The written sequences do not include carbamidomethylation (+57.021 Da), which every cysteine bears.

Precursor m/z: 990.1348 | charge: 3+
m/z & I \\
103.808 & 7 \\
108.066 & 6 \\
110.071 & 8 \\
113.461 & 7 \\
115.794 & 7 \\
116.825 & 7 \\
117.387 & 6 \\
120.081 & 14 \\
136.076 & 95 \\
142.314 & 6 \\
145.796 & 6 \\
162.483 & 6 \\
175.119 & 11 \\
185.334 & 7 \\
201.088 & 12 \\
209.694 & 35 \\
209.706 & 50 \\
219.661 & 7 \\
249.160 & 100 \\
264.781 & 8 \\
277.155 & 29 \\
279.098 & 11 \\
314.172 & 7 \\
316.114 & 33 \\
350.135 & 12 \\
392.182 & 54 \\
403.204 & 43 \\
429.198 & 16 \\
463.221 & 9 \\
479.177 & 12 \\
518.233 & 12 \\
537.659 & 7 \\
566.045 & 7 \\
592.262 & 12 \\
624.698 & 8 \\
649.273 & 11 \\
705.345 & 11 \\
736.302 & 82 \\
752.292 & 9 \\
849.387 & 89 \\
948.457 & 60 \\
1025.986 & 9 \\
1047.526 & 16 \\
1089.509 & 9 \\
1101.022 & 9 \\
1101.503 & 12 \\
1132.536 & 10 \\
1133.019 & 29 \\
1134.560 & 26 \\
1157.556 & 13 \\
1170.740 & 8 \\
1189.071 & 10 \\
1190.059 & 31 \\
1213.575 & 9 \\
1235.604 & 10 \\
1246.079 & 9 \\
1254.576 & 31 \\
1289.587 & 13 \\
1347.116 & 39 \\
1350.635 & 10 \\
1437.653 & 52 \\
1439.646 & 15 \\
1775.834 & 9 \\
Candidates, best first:
  LYDAELSQMQTHISDTSVVLSMDNNR selected as M+1 | 0.75
  LYDAELSQMQ[Deamidated]THISDTSVVLSMDNNR | 0.05
  LYDAELSQ[Deamidated]MQTHISDTSVVLSMDNNR | 0.05
Explained peaks under the best match:
m/z 175.12: y_1
m/z 403.20: y_3
m/z 518.23: y_4
m/z 649.27: y_5
m/z 736.30: y_6
m/z 849.39: y_7
m/z 948.46: y_8
m/z 1047.53: y_9
m/z 1134.56: y_10
m/z 1235.60: y_11
m/z 1350.64: y_12
m/z 1437.65: y_13
m/z 277.16: b_2
m/z 392.18: b_3
m/z 463.22: b_4
m/z 592.26: b_5
m/z 705.35: b_6
m/z 249.16: a_2
m/z 201.09: int. AE
m/z 279.10: int. YD
m/z 314.17: int. AEL
m/z 316.11: int. DAE
m/z 350.14: int. YDA
m/z 429.20: int. DAEL
m/z 479.18: int. YDAE
m/z 110.07: imm. H
m/z 136.08: imm. Y

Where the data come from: The biological source of the sample is Homo sapiens. Sample details: material: stimulated saliva; extract: LysC and trypsin digest; method: nano-LC C18 reversed phase, Q Exactive HF, top12 DDA HCD. For these spectra the fragmentation method was HCD.